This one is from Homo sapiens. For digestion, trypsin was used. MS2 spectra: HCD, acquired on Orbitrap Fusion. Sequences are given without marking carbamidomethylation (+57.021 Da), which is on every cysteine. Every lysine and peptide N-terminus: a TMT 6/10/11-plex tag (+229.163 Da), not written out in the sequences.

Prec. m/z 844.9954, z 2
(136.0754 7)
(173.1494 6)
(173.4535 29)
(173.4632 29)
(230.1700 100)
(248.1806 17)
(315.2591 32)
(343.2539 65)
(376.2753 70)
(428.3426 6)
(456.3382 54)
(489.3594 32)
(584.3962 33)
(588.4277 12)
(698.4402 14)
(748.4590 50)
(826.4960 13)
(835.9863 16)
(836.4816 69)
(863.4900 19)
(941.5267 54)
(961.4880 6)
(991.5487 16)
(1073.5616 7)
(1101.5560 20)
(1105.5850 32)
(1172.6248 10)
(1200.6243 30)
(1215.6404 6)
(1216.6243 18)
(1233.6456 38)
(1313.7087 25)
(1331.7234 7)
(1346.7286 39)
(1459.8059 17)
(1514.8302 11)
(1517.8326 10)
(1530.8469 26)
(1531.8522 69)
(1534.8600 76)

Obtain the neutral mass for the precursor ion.
Computed: 1687.976 Da. Method: (m/z − 1.00728) × 2.

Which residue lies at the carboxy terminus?
Lysine, written K.

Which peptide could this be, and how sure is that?
LIQNQDCVLK (prob. 99%)

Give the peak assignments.
y1: 376.28
y2: 489.36
y3: 588.43
y4: 748.46
y5: 863.49
y6: 991.55
y7: 1105.59
y8: 1233.65
y9: 1346.73
b1: 343.25
b2: 456.34
b3: 584.40
b4: 698.44
b5: 826.50
b6: 941.53
b7: 1101.56
b8: 1200.62
b9: 1313.71
y8-H2O: 1215.64
y8-NH3: 1216.62
a1: 315.26
a2: 428.34
a7: 1073.56
a8: 1172.62
parent-H2O²⁺: 835.99
parent-NH3²⁺: 836.48
whole tag: 230.17

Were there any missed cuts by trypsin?
None were missed.